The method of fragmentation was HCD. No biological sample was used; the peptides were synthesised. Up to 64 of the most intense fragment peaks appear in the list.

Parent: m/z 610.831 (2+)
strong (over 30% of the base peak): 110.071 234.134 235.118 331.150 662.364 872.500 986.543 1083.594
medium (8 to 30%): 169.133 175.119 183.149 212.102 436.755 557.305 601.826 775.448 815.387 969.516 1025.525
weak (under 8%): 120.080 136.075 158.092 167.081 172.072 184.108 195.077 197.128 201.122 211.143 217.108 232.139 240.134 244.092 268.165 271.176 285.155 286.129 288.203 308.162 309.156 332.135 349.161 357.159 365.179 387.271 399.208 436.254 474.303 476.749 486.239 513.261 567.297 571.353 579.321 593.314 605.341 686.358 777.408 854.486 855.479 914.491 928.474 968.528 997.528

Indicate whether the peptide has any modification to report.
Modifications to report: none.

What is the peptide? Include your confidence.
HPNPLGMSVLR [near certain, 99%]

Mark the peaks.
- 175.119: y1
- 288.203: y2
- 387.271: y3
- 474.303: y4
- 605.341: y5
- 662.364: y6
- 775.448: y7
- 872.500: y8
- 436.755: y8++
- 986.543: y9
- 1083.594: y10
- 235.118: b2
- 349.161: b3
- 158.092: y1-NH3
- 271.176: y2-NH3
- 854.486: y8-H2O
- 855.479: y8-NH3
- 968.528: y9-H2O
- 969.516: y9-NH3
- 217.108: b2-H2O
- 331.150: b3-H2O
- 332.135: b3-NH3
- 365.179: b7-H2O++
- 601.826: precursor-H2O++
- 183.149: internal PL-CO
- 184.108: internal PN-CO
- 211.143: internal PL
- 212.102: internal PN
- 268.165: internal PLG
- 309.156: internal PNP
- 399.208: internal PLGM
- 486.239: internal PLGMS
- 110.071: imm. H

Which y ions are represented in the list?
y1, y2, y3, y4, y5, y6, y7, y8, y9 and y10.

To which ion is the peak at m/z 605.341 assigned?
The signal at m/z 605.341 corresponds to y5, namely the last 5 residues (MSVLR), charge 1+.

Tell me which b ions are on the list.
b2 and b3.